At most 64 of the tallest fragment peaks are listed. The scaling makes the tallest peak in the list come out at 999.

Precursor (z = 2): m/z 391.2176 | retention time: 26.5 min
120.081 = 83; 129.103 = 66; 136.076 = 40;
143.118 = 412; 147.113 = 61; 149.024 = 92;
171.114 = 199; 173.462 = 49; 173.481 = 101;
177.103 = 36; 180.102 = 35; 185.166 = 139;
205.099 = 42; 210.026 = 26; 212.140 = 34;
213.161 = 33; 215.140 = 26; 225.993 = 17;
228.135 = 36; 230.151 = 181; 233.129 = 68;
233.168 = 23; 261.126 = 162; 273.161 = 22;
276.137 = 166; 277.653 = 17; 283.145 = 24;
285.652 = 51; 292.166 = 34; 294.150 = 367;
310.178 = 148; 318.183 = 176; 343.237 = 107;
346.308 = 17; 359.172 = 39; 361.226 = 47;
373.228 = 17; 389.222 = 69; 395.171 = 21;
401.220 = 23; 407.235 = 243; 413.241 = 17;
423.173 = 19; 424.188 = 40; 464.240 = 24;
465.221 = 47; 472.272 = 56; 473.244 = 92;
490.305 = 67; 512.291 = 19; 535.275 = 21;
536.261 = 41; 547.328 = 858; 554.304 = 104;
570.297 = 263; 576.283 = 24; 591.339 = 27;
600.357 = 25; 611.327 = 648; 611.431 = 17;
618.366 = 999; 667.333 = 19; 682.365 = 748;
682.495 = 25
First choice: VAGFLM[Oxidation]K
Confidence: very high, 99%
Calculated monoisotopic mass: 780.4204 Da
Cleavages seen: 6 of 6
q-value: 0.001
Protein match: Phosphoglycerate kinase (pgk1, B6K4U7)
Position in protein: 182-188
Measured neutral mass: 780.421 Da
Stretches of unproven order: none
Peak identities:
mz,ion
120.08,imm(F)
129.10,y1-18
143.12,a2
147.11,y1
171.11,b2
228.14,b3
230.15,y2-64
276.14,y2-18
277.65,y4^2
294.15,y2
318.18,internal GFL
343.24,y3-64
389.22,y3-18
407.24,y3
465.22,internal GFLM[Oxidation]
490.31,y4-64
547.33,y5-64
554.30,y4
611.33,y5
618.37,y6-64
682.37,y6

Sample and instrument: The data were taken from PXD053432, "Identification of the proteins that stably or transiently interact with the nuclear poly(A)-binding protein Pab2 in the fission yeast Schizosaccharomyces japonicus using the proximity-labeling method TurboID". In terms of species, the sample is from Schizosaccharomyces japonicus. Conditions of this sample: material: vegetative cells; genotype: Pab2-TurboID fusion; treatment: bait: Pab2-TurboID proximity labeling; extract: streptavidin enrichment of biotinylated proteins. Protein cleavage by trypsin. Mass spectrometer Orbitrap Fusion, fragmentation HCD.